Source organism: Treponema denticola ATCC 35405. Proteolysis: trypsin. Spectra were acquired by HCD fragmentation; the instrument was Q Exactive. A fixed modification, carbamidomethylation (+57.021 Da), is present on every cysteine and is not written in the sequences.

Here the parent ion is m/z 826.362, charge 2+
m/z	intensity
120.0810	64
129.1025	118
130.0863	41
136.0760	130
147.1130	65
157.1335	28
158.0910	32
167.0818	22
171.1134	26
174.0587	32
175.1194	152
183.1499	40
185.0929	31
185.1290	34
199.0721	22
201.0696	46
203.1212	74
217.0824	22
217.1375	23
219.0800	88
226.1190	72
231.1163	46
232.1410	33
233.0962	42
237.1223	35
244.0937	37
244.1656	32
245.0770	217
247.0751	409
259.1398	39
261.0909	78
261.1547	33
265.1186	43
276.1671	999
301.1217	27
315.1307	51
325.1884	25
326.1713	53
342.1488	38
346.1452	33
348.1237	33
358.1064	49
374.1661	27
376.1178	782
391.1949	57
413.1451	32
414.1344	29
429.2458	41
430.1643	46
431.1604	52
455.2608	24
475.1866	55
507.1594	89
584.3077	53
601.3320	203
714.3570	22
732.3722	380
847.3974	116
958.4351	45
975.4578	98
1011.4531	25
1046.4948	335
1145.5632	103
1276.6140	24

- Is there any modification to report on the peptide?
  No, none.

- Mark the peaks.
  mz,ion
276.17,y2
376.12,b3
247.08,b2
732.37,y6
1046.49,y9
245.08,int(DE)
601.33,y5
175.12,y1
847.40,y7
1145.56,y10
975.46,y8
507.16,b4
219.08,a2
261.09,int(EM)
203.12,int(MV-28)
391.19,y3
475.19,int(DEMV)
584.31,y5-17
326.17,int(PID)
315.13,int(AQD)
358.11,b3-18
231.12,int(MV)
958.44,y8-17
233.10,int(EM-28)
259.14,y2-17
244.09,int(QD)
348.12,a3
158.09,y1-17
374.17,y3-17
171.11,int(VA)
1276.61,y11
217.08,int(DT)
199.07,int(DT-18)
714.36,y6-18

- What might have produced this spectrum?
  MDEMVAQDMPIDTR, 99%

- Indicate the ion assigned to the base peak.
  m/z 276.1671 is y2: the last 2 residues (TR), charge 1+.

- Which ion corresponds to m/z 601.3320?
  Assignment for m/z 601.3320: y5, i.e. the last 5 residues (PIDTR), charge 1+.

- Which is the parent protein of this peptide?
  Phosphoribulokinase/uridine kinase family protein (TDE_2289, Q73KC9), residues 124 to 137.